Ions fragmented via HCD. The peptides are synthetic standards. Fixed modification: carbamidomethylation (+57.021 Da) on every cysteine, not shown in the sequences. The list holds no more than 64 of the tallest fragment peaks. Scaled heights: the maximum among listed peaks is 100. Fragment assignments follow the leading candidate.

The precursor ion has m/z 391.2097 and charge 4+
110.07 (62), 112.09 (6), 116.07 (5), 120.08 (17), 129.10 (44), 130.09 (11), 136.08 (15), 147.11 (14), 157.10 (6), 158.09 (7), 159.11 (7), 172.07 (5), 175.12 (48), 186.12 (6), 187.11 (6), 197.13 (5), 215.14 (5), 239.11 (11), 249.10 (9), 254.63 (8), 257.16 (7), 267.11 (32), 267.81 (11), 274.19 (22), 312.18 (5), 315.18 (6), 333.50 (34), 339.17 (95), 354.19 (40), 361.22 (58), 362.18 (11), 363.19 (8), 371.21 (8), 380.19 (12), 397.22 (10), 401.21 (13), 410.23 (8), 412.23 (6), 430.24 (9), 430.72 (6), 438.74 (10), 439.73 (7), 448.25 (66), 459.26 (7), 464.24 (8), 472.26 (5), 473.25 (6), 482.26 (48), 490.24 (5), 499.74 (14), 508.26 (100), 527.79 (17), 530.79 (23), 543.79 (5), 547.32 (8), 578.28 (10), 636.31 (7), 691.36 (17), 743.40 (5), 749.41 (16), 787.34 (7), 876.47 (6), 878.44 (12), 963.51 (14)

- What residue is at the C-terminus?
  R, arginine.

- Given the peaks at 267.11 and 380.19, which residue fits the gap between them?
  Observed difference: 113.08. Matching residue: leucine or isoleucine (L/I). Residue mass: 113.08.

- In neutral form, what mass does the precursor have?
  In daltons, 1560.810, from (m/z − 1.00728) × 4.

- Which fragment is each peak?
  y1 +R (175.12) | y2 +V (274.19) | y3 +S (361.22) | y4 +S (448.25) | y5 +V (547.32) | y8^2 +RVD (459.26) | y9^2 +H (527.79) | b2 +HE (267.11) | b3 +L (380.19) | b6^2 +QHR (401.21) | b6^3 (267.81) | b8^3 +VD (339.17) | y1-NH3 (158.09) | y2-NH3 (257.16) | y4-H2O (430.24) | y7-H2O (743.40) | b2-H2O (249.10) | b3-H2O (362.18) | b4-H2O (490.24) | b8-NH3^2 (499.74) | b11-NH3^2 (636.31) | a2 (239.11) | int(VS-CO) (159.11) | int(VS) (187.11) | int(RVD) (371.21) | Imm-H (110.07) | Imm-R-NH3 (112.09)

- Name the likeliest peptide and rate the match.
  HELQHRVDVSSVR (confidence 0.99)

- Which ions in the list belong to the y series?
  y1, y2, y3, y4, y5, y8 and y9.